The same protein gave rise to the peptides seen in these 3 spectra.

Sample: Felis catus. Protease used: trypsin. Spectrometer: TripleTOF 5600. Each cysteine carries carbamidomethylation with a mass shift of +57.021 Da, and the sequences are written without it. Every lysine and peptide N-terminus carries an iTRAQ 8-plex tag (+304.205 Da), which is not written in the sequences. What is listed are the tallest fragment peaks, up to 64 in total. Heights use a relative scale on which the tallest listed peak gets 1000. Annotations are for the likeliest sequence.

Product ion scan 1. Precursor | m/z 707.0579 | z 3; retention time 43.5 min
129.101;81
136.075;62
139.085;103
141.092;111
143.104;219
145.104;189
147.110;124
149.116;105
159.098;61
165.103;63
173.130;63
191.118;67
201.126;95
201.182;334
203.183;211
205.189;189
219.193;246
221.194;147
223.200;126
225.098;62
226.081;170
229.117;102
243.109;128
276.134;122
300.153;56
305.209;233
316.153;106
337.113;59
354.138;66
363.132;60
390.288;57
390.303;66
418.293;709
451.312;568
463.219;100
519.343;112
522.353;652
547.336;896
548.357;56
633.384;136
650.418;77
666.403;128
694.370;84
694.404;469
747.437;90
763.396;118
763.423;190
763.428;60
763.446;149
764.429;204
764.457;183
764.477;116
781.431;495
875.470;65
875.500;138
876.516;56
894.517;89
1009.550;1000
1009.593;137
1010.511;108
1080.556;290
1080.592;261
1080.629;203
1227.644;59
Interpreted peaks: 451.31 (y1+); 522.35 (y2+); 650.42 (y3+); 764.46 (y4+); 418.29 (b1+); 547.34 (b2+); 694.40 (b3+); 781.43 (b4+); 894.52 (b5+); 1009.55 (b6+); 1080.59 (b7+); 1227.64 (b8+); 633.38 (y3-NH3+); 747.44 (y4-NH3+); 875.50 (y5-NH3+); 763.43 (b4-H2O+); 876.52 (b5-H2O+); 390.30 (a1+); 519.34 (a2+); 666.40 (a3+); 229.12 (LD internal); 243.11 (QN internal); 276.13 (FQ internal); 300.15 (LDA internal); 463.22 (FSLD internal); 305.21 (whole tag)
Top hit: LEFSLDAFQNQAK
P(correct): 99%

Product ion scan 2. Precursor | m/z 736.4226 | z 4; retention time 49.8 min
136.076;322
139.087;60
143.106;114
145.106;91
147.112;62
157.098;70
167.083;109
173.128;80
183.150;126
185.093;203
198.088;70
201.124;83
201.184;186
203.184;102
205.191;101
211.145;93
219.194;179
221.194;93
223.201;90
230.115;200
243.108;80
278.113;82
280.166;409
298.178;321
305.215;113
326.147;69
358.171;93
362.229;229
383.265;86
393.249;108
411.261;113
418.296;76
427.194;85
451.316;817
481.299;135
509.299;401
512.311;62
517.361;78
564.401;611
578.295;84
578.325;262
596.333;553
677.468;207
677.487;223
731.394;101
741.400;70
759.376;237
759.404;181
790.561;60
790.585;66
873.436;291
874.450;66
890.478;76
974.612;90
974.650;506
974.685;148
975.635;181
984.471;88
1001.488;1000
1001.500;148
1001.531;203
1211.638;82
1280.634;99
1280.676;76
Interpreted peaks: 451.32 (y1+); 564.40 (y2+); 677.49 (y3+); 790.56 (y4+); 974.65 (y6+); 362.23 (b1+); 509.30 (b2+); 596.33 (b3+); 759.40 (b4+); 873.44 (b5+); 1001.50 (b6+); 1211.64 (b8+); 578.33 (b3-H2O+); 741.40 (b4-H2O+); 984.47 (b6-NH3+); 1280.68 (b9-H2O+); 481.30 (a2+); 157.10 (PS-CO internal); 173.13 (LS-CO internal); 183.15 (PL-CO internal); 185.09 (PS internal); 201.12 (LS internal); 211.15 (PL internal); 243.11 (NQ internal); 278.11 (YN internal); 358.17 (TQQ internal); 411.26 (PLSI internal); 136.08 (imm(Y))
Top hit: GFSYNQPLSITQQSLPSILLK
P(correct): 99%

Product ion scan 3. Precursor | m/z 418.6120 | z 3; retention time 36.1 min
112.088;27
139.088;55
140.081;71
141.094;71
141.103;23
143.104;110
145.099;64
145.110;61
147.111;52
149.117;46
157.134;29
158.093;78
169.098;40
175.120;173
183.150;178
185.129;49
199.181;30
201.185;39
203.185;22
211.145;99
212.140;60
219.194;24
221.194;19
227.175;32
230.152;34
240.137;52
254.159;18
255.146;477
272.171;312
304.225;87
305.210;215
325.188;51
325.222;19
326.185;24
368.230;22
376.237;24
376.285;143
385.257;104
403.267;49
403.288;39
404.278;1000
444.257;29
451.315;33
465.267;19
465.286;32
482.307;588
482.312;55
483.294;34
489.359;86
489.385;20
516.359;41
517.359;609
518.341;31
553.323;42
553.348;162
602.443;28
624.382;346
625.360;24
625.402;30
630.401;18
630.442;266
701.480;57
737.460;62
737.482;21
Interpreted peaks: 175.12 (y1+); 272.17 (y2+); 385.26 (y3+); 482.31 (y4+); 553.35 (y5+); 624.38 (y6+); 737.46 (y7+); 404.28 (b1+); 517.36 (b2+); 630.44 (b3+); 701.48 (b4+); 158.09 (y1-NH3+); 254.16 (y2-H2O+); 255.15 (y2-NH3+); 368.23 (y3-NH3+); 465.29 (y4-NH3+); 376.29 (a1+); 602.44 (a3+); 141.10 (AP-CO internal); 157.13 (LA-CO internal); 169.10 (AP internal); 183.15 (PL-CO internal); 185.13 (LA internal); 199.18 (LL-CO internal); 211.15 (PL internal); 227.18 (LL internal); 305.21 (whole tag)
Top hit: VLLAAPLPR
P(correct): 99%

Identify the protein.
Collagen alpha-4(VI) chain-like (COL6A3, A0ABI7ZRI3).